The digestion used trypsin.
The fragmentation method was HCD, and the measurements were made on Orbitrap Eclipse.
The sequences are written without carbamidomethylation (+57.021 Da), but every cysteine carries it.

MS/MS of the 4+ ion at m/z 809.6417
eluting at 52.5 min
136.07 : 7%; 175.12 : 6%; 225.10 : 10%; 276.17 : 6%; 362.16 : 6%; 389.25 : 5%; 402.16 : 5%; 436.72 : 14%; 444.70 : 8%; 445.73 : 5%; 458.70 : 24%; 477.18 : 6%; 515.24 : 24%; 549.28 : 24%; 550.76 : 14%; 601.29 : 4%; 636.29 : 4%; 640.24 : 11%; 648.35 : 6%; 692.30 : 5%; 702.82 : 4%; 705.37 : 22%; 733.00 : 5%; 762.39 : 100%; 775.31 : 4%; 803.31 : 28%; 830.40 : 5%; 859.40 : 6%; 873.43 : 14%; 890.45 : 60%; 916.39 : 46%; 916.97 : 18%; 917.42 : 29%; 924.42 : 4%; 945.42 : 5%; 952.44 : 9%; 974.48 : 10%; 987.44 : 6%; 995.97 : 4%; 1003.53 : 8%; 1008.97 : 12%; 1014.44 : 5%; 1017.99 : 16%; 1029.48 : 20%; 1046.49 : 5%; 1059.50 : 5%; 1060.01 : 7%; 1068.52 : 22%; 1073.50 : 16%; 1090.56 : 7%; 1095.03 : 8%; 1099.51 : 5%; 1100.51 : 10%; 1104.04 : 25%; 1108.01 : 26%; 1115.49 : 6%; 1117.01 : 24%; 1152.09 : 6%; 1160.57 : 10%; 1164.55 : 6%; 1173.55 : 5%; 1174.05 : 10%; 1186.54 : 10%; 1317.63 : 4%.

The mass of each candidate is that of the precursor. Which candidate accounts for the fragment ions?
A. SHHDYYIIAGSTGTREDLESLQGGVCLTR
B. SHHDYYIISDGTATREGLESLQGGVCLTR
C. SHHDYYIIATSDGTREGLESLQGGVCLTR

Choice C, SHHDYYIIATSDGTREGLESLQGGVCLTR. Ion matches (b and y): 32 for A, 30 for B and 36 for C.

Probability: 99%
Labelled peaks: 762.39 y7, 890.45 y8, 916.39 b7, 803.31 b6, 1108.01 b20-H2O^2, 1104.04 y21^2, 458.70 b7^2, 515.24 b8^2, 1117.01 b20^2, 549.28 y4, 1068.52 y20^2, 705.37 y6, 1029.48 b8, 916.97 y17^2, 1017.99 y19^2, 1073.50 b19^2, 873.43 y8-NH3, 550.76 b9^2, 436.72 y8-H2O^2, 1008.97 b18^2, 640.24 b5, 225.10 b2, 1174.05 b21^2 isotope, 1100.51 b9, 974.48 y18^2, 1160.57 y22^2, 952.44 b17^2, 1095.03 y21-H2O^2, 1003.53 y9, 1060.01 y20-NH3^2, 1090.56 y10, 136.07 Imm-Y, 175.12 y1, 648.35 y5, 362.16 b3, 276.17 y2, 1164.55 b21-H2O^2, 477.18 b4, 859.40 b15^2, 389.25 y3, 1173.55 b21^2, 445.73 y8^2, 402.16 b6^2, 601.29 b10^2, 775.31 a6